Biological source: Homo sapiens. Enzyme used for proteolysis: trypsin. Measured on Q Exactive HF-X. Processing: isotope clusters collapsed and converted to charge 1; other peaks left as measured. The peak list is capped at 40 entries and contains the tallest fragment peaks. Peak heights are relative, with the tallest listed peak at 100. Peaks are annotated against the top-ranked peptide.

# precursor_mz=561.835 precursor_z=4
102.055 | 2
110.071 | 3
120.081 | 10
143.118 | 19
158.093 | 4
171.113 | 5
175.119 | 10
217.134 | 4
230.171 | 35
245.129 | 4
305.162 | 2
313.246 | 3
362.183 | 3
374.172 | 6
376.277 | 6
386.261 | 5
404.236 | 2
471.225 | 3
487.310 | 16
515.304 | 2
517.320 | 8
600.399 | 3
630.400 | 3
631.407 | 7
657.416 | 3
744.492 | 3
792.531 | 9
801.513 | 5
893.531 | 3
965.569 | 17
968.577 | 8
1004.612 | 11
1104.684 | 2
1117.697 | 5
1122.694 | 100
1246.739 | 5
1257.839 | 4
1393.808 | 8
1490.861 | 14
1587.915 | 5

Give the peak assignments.
175.119 → y1
792.531 → y4
1004.612 → y6
1117.697 → y7
1246.739 → y8
1393.808 → y9
1490.861 → y10
1587.915 → y11
171.113 → b2
657.416 → b4
158.093 → y1-NH3
143.118 → a2
374.172 → internal-PFE
471.225 → internal-PPFE
102.055 → imm. E
120.081 → imm. F
230.171 → cleaved tag

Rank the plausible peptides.
GIEK[+229.1629]PPFELPDFIK[+229.1629]R
How sure: confident, 99%
Lower-ranked matches: n/a

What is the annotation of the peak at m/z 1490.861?
m/z 1490.861: y10, the last 10 residues (PFELPDFIKR), charge 1+.